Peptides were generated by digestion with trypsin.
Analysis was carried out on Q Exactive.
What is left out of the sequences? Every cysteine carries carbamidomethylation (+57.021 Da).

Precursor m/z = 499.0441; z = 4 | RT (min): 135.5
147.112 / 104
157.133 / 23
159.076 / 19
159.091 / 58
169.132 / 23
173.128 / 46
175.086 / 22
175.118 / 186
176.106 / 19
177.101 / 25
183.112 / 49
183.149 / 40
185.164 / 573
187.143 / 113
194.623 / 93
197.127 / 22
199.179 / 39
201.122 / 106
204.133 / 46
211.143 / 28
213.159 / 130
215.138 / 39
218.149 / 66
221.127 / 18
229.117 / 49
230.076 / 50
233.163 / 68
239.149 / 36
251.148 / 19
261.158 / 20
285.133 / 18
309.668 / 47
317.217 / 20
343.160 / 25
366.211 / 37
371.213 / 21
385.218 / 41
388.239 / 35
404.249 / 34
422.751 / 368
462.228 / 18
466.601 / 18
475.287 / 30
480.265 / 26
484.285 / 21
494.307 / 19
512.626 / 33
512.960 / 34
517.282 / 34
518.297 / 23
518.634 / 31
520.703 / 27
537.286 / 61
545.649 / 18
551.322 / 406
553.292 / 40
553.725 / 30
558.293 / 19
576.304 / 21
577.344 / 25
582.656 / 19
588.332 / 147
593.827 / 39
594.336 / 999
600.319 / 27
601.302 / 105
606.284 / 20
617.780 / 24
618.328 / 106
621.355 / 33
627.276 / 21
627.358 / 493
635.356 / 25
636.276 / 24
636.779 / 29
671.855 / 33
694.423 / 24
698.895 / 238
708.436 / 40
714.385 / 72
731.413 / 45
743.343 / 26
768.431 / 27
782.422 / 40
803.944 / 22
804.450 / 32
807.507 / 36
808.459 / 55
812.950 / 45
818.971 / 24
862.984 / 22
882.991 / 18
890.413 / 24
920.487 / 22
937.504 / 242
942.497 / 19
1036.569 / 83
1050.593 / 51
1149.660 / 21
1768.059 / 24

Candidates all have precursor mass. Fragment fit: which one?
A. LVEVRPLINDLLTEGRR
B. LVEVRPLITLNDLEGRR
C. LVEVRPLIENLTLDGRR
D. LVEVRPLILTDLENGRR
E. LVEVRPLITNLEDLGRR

Choose A, LVEVRPLINDLLTEGRR.

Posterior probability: 99%
Assignments:
y1	175.118
y3	388.239
y3++	194.623
y4	517.282
y5	618.328
y5++	309.668
y6	731.413
y6++	366.211
y7++	422.751
y8++	480.265
y9++	537.286
y10++	593.827
y12++	698.895
y13+++	518.297
y14+++	551.322
y15+++	594.336
y16+++	627.358
b2	213.159
b6	694.423
b7	807.507
b10	1149.660
y3-NH3	371.213
y5-H2O	600.319
y5-NH3	601.302
y6-NH3	714.385
y8-NH3	942.497
y13-NH3++	768.431
a2	185.164
internal-PL-CO	183.149
internal-LT-CO	187.143
internal-LT-H2O	197.127
internal-VE-CO	201.122
internal-PL	211.143
internal-LT	215.138
internal-VE	229.117
internal-ND	230.076
internal-IND	343.160
internal-EVR	385.218
internal-VEVR	484.285
internal-PLIND	553.292
y13+++ M+1	518.634